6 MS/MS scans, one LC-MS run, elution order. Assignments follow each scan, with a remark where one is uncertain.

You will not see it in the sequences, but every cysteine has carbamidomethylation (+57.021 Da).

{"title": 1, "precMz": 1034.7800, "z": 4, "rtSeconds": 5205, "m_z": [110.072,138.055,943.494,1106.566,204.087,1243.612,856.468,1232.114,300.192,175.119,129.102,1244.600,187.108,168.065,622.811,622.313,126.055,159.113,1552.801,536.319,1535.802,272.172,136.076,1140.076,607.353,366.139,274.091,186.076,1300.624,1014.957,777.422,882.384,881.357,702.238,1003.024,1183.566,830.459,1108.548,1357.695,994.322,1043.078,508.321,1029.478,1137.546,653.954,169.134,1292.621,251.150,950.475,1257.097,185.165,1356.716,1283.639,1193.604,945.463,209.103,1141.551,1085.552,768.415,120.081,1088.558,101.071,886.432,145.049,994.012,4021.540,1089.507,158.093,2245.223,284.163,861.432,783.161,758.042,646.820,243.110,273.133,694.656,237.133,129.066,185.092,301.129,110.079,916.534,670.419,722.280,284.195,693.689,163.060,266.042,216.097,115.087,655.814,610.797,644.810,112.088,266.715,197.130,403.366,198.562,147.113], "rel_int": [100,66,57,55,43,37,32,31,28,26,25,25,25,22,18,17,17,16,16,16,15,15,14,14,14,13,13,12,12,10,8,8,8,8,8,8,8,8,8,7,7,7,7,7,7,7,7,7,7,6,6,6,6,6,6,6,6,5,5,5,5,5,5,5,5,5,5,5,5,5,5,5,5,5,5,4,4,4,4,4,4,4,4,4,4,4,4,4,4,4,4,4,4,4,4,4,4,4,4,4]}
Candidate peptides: {"SVLVHAGSQGQSSALLHPSPTNQQASPVIHYSPTNQQLR selected as M+1": 0.40, "SVLVHAGSQ[+0.9840]GQSSALLHPSPTNQQASPVIHYSPTNQQLR": 0.25, "SVLVHAGSQGQ[+0.9840]SSALLHPSPTNQQASPVIHYSPTNQQLR": 0.20}
Interpreted peaks (best match):
| m/z | ion |
|---|---|
| 175.119 | y1+ |
| 856.468 | y7+ |
| 943.494 | y8+ |
| 1106.566 | y9+ |
| 1243.612 | y10+ |
| 622.313 | y10++ |
| 1356.716 | y11+ |
| 1552.801 | y13+ |
| 1140.076 | y20++ |
| 1232.114 | y22++ |
| 187.108 | b2+ |
| 300.192 | b3+ |
| 536.319 | b5+ |
| 607.353 | b6+ |
| 1535.802 | b16+ |
| 768.415 | b16++ |
| 158.093 | y1-NH3+ |
| 1088.558 | y9-H2O+ |
| 610.797 | b13-H2O++ |
| 1292.621 | b14-NH3+ |
| 646.820 | b14-NH3++ |
| 1283.639 | b26-NH3++ |
| 159.113 | a2+ |
| 508.321 | a5+ |
| 129.066 | internal AG |
| 169.134 | internal PV-CO |
| 185.092 | internal PS |
| 197.130 | internal PV |
| 209.103 | internal HA |
| 216.097 | internal SQ |
| 237.133 | internal VH |
| 243.110 | internal NQ |
| 251.150 | internal LH |
| 273.133 | internal HY-CO |
| 284.163 | internal SPV |
| 301.129 | internal HY |
| 101.071 | immonium Q |
| 110.072 | immonium H |
| 112.088 | immonium R-NH3 |
| 136.076 | immonium Y |
| 622.811 | y10++ iso1 |

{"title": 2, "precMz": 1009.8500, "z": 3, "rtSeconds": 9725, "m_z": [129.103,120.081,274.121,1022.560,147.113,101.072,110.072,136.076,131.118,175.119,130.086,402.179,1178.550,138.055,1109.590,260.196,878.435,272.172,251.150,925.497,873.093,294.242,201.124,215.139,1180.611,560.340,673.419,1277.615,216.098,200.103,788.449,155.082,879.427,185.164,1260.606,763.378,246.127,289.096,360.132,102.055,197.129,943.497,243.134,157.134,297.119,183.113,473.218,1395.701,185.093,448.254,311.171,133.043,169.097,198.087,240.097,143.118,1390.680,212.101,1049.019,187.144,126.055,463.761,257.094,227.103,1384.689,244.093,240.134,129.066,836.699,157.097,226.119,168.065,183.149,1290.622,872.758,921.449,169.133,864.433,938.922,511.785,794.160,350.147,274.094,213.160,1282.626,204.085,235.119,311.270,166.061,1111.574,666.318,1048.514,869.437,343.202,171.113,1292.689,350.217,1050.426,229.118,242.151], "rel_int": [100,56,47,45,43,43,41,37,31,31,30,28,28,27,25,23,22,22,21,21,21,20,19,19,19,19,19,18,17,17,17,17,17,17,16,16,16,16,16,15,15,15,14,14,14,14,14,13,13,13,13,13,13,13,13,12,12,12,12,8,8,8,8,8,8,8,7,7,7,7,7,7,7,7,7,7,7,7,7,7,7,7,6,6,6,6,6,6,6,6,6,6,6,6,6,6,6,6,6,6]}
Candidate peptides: {"LCQAFENGKELVELSQASPHDISNVLK selected as M+1": 0.90}
Interpreted peaks:
| m/z | ion |
|---|---|
| 147.113 | y1+ |
| 260.196 | y2+ |
| 560.340 | y5+ |
| 673.419 | y6+ |
| 788.449 | y7+ |
| 925.497 | y8+ |
| 1022.560 | y9+ |
| 511.785 | y9++ |
| 1109.590 | y10+ |
| 1180.611 | y11+ |
| 1395.701 | y13+ |
| 274.121 | b2+ |
| 402.179 | b3+ |
| 473.218 | b4+ |
| 1290.622 | b11+ |
| 1277.615 | b23++ |
| 129.103 | y1-H2O+ |
| 130.086 | y1-NH3+ |
| 246.127 | a2+ |
| 350.147 | internal PHD |
| 360.132 | internal CQA |
| 101.072 | immonium Q |
| 102.055 | immonium E |
| 110.072 | immonium H |
| 120.081 | immonium F |
| 133.043 | immonium C(cam) |

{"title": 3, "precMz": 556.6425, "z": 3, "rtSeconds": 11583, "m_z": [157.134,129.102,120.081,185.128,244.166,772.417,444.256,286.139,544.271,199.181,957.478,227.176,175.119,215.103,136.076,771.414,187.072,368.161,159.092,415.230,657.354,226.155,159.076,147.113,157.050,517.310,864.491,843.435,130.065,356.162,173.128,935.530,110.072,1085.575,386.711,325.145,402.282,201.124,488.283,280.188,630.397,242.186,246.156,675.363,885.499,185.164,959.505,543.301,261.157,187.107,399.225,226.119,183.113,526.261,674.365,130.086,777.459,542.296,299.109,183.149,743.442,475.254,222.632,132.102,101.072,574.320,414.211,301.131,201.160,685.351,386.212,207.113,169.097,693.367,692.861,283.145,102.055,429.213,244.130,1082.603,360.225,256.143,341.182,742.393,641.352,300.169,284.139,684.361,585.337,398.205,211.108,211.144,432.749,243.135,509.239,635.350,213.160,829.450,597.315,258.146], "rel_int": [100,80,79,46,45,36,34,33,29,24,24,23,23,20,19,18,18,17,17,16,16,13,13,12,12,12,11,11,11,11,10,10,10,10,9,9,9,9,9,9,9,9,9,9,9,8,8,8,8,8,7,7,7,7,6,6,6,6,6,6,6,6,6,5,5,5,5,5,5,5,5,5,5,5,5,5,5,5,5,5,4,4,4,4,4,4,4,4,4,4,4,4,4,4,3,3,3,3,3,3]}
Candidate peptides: {"ALVDALKNWIEGNPK": 0.99}
Interpreted peaks:
| m/z | ion |
|---|---|
| 147.113 | y1+ |
| 244.166 | y2+ |
| 415.230 | y4+ |
| 544.271 | y5+ |
| 657.354 | y6+ |
| 843.435 | y7+ |
| 957.478 | y8+ |
| 1085.575 | y9+ |
| 635.350 | y11++ |
| 692.861 | y12++ |
| 742.393 | y13++ |
| 185.128 | b2+ |
| 399.225 | b4+ |
| 129.102 | y1-H2O+ |
| 130.086 | y1-NH3+ |
| 226.155 | y2-H2O+ |
| 341.182 | y3-NH3+ |
| 398.205 | y4-NH3+ |
| 526.261 | y5-H2O+ |
| 157.134 | a2+ |
| 286.139 | internal VDA |
| 414.211 | internal NWI |
| 429.213 | internal WIE |
| 102.055 | immonium E |
| 159.092 | immonium W |
| 693.367 | y12++ iso1 |

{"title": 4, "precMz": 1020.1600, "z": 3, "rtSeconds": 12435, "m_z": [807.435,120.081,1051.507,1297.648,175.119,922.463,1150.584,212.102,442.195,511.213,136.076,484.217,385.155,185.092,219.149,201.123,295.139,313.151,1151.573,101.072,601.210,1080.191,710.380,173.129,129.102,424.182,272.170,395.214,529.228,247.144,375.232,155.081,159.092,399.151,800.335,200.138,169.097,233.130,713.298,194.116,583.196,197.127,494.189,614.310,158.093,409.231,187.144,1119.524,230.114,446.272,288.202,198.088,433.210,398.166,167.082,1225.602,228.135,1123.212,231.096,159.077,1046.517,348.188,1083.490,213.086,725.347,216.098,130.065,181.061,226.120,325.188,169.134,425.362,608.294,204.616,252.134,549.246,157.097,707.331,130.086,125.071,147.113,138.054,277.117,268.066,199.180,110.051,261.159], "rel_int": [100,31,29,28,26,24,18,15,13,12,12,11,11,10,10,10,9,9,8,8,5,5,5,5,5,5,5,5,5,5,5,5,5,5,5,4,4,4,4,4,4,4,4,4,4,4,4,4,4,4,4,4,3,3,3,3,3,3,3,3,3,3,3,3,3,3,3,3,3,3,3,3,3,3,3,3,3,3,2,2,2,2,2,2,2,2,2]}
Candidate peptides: {"QTADDSLSLTSPNTESIFVEDPYTASLR selected as M+1": 0.90}
Interpreted peaks:
| m/z | ion |
|---|---|
| 175.119 | y1+ |
| 288.202 | y2+ |
| 375.232 | y3+ |
| 446.272 | y4+ |
| 710.380 | y6+ |
| 807.435 | y7+ |
| 922.463 | y8+ |
| 1051.507 | y9+ |
| 1150.584 | y10+ |
| 1297.648 | y11+ |
| 230.114 | b2+ |
| 1119.524 | b11+ |
| 158.093 | y1-NH3+ |
| 395.214 | y7-H2O++ |
| 212.102 | b2-H2O+ |
| 213.086 | b2-NH3+ |
| 398.166 | b4-H2O+ |
| 399.151 | b4-NH3+ |
| 601.210 | b6-NH3+ |
| 713.298 | b7-H2O+ |
| 800.335 | b8-H2O+ |
| 101.072 | a1+ |
| 157.097 | internal SP-CO |
| 159.077 | internal AS |
| 167.082 | internal SP-H2O |
| 173.129 | internal SL-CO |
| 185.092 | internal SP |
| 198.088 | internal NT-H2O |
| 201.123 | internal SL |
| 216.098 | internal NT |
| 219.149 | internal FV-CO |
| 231.096 | internal TE |
| 247.144 | internal FV |
| 261.159 | internal IF |
| 295.139 | internal PNT-H2O |
| 313.151 | internal PNT |
| 433.210 | internal PYTA |
| 442.195 | internal PNTE |
| 529.228 | internal PNTES |
| 120.081 | immonium F |
| 136.076 | immonium Y |

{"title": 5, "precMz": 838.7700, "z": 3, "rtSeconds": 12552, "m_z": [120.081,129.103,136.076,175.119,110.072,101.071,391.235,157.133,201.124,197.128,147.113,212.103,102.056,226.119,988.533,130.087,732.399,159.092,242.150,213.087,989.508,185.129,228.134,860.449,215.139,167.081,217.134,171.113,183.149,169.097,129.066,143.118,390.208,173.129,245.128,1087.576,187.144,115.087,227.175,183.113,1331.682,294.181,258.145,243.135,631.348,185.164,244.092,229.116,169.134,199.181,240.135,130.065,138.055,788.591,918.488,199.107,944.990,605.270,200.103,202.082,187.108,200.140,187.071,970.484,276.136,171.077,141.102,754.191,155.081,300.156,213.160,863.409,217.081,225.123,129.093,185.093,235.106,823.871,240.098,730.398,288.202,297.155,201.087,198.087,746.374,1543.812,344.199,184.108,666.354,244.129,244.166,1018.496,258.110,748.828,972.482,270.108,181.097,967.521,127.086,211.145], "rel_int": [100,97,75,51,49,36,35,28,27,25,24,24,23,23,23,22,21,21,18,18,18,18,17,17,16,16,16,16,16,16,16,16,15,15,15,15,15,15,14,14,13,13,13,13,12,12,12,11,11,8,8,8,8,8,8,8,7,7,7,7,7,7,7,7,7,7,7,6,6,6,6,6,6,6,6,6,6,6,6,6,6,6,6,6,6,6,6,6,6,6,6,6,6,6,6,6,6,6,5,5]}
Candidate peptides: {"QASFFPPPVPNPFVQQTQIGSAR selected as M+1": 0.80, "Q[+0.9840]ASFFPPPVPNPFVQQTQIGSAR": 0.05}
A deamidated peptide is hard to tell from a heavier isotope of the unmodified one.
Interpreted peaks (best match):
| m/z | ion |
|---|---|
| 175.119 | y1+ |
| 390.208 | y4+ |
| 631.348 | y6+ |
| 732.399 | y7+ |
| 860.449 | y8+ |
| 988.533 | y9+ |
| 1087.576 | y10+ |
| 1331.682 | y12+ |
| 666.354 | y12++ |
| 918.488 | y17++ |
| 200.103 | b2+ |
| 270.108 | b3-NH3+ |
| 101.071 | a1+ |
| 240.135 | internal IGS-H2O |
| 258.145 | internal IGS |
| 294.181 | internal PPV |
| 391.235 | internal PPPV |
| 120.081 | immonium F |

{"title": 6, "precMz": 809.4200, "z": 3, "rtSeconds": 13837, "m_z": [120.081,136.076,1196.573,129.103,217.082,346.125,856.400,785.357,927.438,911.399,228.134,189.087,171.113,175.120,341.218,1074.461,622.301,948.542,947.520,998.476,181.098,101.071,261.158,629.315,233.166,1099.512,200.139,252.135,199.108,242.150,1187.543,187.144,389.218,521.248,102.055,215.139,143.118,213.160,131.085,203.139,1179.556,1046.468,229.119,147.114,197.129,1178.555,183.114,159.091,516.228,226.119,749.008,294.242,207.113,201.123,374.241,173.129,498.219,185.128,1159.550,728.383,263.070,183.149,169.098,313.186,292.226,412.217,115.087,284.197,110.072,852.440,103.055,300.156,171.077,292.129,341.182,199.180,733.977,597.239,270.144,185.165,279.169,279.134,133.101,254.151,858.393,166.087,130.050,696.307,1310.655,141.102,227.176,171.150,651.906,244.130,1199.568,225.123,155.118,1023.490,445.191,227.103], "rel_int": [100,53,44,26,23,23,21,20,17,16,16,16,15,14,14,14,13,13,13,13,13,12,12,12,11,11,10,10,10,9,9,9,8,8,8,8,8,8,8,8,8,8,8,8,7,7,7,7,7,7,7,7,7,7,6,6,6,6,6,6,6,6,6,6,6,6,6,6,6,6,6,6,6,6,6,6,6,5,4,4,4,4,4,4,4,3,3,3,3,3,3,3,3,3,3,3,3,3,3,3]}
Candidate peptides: {"SEEVALVQLFLPTAAAYTCVSR selected as M+1": 0.90}
Interpreted peaks:
| m/z | ion |
|---|---|
| 175.120 | y1+ |
| 521.248 | y4+ |
| 622.301 | y5+ |
| 785.357 | y6+ |
| 856.400 | y7+ |
| 927.438 | y8+ |
| 998.476 | y9+ |
| 1099.512 | y10+ |
| 1196.573 | y11+ |
| 217.082 | b2+ |
| 346.125 | b3+ |
| 445.191 | b4+ |
| 516.228 | b5+ |
| 629.315 | b6+ |
| 728.383 | b7+ |
| 1178.555 | y11-H2O+ |
| 1179.556 | y11-NH3+ |
| 498.219 | b5-H2O+ |
| 189.087 | a2+ |
| 143.118 | internal VA-CO |
| 171.113 | internal VA |
| 181.098 | internal PT-H2O |
| 185.128 | internal AL |
| 185.165 | internal LV-CO |
| 199.108 | internal PT |
| 200.139 | internal VQ-CO |
| 201.123 | internal EV-CO |
| 213.160 | internal LV |
| 226.119 | internal TAA-H2O |
| 228.134 | internal VQ |
| 229.119 | internal EV |
| 233.166 | internal LF-CO |
| 242.150 | internal QL |
| 244.130 | internal TAA |
| 252.135 | internal PTA-H2O |
| 261.158 | internal LF |
| 270.144 | internal PTA |
| 284.197 | internal VAL |
| 300.156 | internal EVA |
| 341.182 | internal PTAA |
| 341.218 | internal LVQ |
| 374.241 | internal LFL |
| 389.218 | internal QLF |
| 412.217 | internal PTAAA |
| 101.071 | immonium Q |
| 102.055 | immonium E |
| 120.081 | immonium F |
| 136.076 | immonium Y |

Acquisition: Material from Homo sapiens was analysed. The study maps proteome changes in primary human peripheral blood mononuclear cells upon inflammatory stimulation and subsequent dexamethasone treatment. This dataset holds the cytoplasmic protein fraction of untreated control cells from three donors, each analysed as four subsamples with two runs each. Conditions of this sample: material: peripheral blood mononuclear cells; treatment: untreated control; extract: cytoplasmic proteins; method: LC-MS/MS, Q Exactive. Proteins were subjected to digestion with trypsin. Fragmentation used: HCD.